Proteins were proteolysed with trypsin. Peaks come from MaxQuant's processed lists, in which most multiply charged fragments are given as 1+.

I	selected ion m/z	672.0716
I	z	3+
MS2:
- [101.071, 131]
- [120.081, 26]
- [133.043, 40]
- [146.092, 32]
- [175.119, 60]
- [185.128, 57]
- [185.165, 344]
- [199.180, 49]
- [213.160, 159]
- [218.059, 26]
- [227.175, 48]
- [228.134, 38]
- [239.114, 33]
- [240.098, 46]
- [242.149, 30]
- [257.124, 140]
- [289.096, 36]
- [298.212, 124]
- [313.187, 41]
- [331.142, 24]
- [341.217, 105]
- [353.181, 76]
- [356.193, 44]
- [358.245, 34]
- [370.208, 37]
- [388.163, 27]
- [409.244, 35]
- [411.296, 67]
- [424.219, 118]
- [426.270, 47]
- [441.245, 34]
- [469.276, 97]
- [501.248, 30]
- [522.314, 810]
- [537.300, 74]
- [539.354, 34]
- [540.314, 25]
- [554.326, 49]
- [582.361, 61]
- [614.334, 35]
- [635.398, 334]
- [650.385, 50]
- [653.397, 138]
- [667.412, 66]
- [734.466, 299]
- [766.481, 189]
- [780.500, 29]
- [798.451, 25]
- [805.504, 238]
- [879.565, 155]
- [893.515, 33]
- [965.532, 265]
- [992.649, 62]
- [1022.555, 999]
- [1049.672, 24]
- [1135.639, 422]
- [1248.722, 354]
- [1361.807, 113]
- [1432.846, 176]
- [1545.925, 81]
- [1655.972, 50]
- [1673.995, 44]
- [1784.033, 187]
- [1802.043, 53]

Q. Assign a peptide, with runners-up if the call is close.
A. IVQQIAILIGC[+57.0215]AVLPHLR, very strong, 99%

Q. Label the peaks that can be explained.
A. 101.071 = Q immonium, 133.043 = C(cam) immonium, 175.119 = y1, 185.128 = internal IA, 185.165 = a2, 199.180 = internal IL-CO, 213.160 = b2, 218.059 = internal GC[+57.0215], 227.175 = internal IL, 228.134 = internal VQ, 242.149 = internal QI, 257.124 = internal QQ, 289.096 = internal GC[+57.0215]A, 298.212 = internal IAI, 313.187 = internal QIA, 331.142 = internal IGC[+57.0215], 341.217 = b3, 356.193 = internal VQQ, 370.208 = internal QQI, 388.163 = internal GC[+57.0215]AV, 411.296 = internal IAIL, 426.270 = internal QIAI, 441.245 = internal QQIA, 469.276 = b4, 522.314 = y4, 582.361 = b5, 635.398 = y5, 653.397 = b6, 734.466 = y6, 766.481 = b7, 805.504 = y7, 879.565 = b8, 965.532 = y8, 992.649 = b9, 1022.555 = y9, 1049.672 = b10, 1135.639 = y10, 1248.722 = y11, 1361.807 = y12, 1432.846 = y13, 1545.925 = y14, 1673.995 = y15, 1802.043 = y16

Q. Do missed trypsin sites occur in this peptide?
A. No missed cleavages.

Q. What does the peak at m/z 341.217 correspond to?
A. m/z 341.217 is due to b3, that is, the first 3 residues (IVQ), charge 1+.

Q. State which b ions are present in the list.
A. b2, b3, b4, b5, b6, b7, b8, b9 and b10.